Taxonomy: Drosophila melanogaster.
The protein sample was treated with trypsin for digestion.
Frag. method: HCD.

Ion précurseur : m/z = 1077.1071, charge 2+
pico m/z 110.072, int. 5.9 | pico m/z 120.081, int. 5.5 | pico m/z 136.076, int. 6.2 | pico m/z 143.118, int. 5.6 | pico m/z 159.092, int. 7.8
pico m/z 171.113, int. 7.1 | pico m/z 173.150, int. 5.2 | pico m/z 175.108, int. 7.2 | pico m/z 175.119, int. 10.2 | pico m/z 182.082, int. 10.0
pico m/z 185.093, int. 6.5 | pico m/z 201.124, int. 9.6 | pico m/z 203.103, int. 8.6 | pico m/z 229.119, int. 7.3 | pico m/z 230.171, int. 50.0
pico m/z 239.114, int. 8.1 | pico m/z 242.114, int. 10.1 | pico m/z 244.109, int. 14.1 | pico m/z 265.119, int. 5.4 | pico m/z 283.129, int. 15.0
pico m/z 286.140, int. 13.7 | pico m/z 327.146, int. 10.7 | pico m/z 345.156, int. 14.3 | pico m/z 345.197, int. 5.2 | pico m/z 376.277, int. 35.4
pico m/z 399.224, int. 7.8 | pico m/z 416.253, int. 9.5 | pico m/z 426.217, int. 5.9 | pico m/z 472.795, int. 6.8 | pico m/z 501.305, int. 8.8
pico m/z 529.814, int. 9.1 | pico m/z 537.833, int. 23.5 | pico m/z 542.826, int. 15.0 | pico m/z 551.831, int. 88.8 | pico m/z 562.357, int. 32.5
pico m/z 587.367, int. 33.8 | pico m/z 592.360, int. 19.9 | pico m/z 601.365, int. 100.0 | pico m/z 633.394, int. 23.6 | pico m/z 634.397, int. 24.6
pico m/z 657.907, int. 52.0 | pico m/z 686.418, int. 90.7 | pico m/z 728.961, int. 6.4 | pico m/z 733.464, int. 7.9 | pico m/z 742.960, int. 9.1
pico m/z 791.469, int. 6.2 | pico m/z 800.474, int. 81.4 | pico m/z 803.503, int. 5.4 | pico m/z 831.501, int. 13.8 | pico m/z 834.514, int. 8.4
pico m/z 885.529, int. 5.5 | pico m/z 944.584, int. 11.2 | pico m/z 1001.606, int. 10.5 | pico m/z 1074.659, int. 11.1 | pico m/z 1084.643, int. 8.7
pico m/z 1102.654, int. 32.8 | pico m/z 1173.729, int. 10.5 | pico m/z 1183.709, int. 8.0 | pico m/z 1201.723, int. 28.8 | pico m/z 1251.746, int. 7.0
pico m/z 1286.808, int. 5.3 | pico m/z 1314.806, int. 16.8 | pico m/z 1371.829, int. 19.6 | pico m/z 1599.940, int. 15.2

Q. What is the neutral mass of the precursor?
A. 2152.200 Da, obtained as 2 × (m/z − 1.00728).

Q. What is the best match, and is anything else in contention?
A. (tmt)-DK(tmt)ELGTVIGIDLGTTY 99%

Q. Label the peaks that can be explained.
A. 136.076: imm(Y) | 182.082: y1 | 230.171: tag ion | 265.119: y2-H2O | 283.129: y2 | 286.140: internal-GID | 345.197: b1 | 399.224: internal-IGID | 657.907: b8(2+) | 686.418: b9(2+) | 742.960: b10(2+) | 791.469: b11-H2O(2+) | 800.474: b11(2+) | 803.503: a3 | 831.501: b3 | 885.529: b13(2+) | 944.584: b4 | 1001.606: b5 | 1074.659: a6 | 1084.643: b6-H2O | 1102.654: b6 | 1173.729: a7 | 1183.709: b7-H2O | 1201.723: b7 | 1286.808: a8 | 1314.806: b8 | 1371.829: b9 | 1599.940: b11